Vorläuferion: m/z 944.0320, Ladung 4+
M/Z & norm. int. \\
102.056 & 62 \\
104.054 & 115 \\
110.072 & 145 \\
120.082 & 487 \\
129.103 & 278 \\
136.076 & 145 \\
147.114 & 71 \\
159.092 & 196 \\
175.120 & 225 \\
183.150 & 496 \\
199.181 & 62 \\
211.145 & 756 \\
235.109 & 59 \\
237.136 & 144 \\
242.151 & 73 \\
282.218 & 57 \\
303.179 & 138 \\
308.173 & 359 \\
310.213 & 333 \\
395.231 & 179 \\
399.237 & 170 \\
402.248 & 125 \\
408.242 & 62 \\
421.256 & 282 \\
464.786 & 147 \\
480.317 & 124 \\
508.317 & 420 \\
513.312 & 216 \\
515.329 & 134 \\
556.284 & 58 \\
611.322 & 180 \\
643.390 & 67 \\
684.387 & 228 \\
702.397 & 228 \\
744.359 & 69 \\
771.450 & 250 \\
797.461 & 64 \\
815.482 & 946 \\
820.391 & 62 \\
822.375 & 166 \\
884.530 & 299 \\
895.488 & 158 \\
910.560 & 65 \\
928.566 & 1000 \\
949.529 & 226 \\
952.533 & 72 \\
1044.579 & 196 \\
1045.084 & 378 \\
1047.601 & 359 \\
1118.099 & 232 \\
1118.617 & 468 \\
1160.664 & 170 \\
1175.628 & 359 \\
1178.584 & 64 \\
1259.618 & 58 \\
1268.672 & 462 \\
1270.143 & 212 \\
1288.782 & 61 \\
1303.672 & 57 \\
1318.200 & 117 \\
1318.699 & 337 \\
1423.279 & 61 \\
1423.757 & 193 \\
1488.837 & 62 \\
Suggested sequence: VHALPPSLIPLVWDFGQLSDVAEKLYIQQIVQR - 0.99
Mods: none
Elemental formula: C177H278N44O47
Precursor error: +7.2 ppm
Source protein: E3 ubiquitin-protein ligase RNF213 (RNF213, Q63HN8)
Residues: 2568-2600
Taxon: Homo sapiens
Measured neutral mass: 3772.099 Da
Residues whose order the peaks leave open: V1-H2, P5-S7, D14-F15, G16-L18, S19-E23, K24-L25
Matched peaks:
102.056: E immonium
110.072: H immonium
120.082: F immonium
136.076: Y immonium
159.092: W immonium
175.120: y1+
183.150: LP-CO internal
211.145: LP internal
237.136: b2+
242.151: QL internal
303.179: y2+
308.173: b3+
310.213: PLV internal
395.231: LPPS internal
399.237: b8-H2O++
402.248: y3+
408.242: b8++
421.256: b4+
464.786: b9++
508.317: PPSLI internal
513.312: b10++
515.329: y4+
611.322: PLVWD internal
643.390: y5+
684.387: b7-H2O+
702.397: b7+
771.450: y6+
797.461: b8-H2O+
815.482: b8+
884.530: y7+
895.488: y15++
910.560: b9-H2O+
928.566: b9+
1044.579: y18++
1045.084: y18++ isotope
1047.601: y8+
1175.628: y20++
1268.672: y21++
1288.782: y10+
1318.200: y22++
1318.699: y22++ isotope
1423.279: y24++

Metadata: Material from Homo sapiens was analysed. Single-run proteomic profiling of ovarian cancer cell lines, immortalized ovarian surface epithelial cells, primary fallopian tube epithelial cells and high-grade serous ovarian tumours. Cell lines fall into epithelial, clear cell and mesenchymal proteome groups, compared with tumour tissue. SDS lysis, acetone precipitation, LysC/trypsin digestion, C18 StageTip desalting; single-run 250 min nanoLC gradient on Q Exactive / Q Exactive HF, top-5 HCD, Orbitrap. Conditions of this sample: material: cell line; strain: OVCA433. The proteins had been digested by trypsin. Note that fragmentation was by HCD.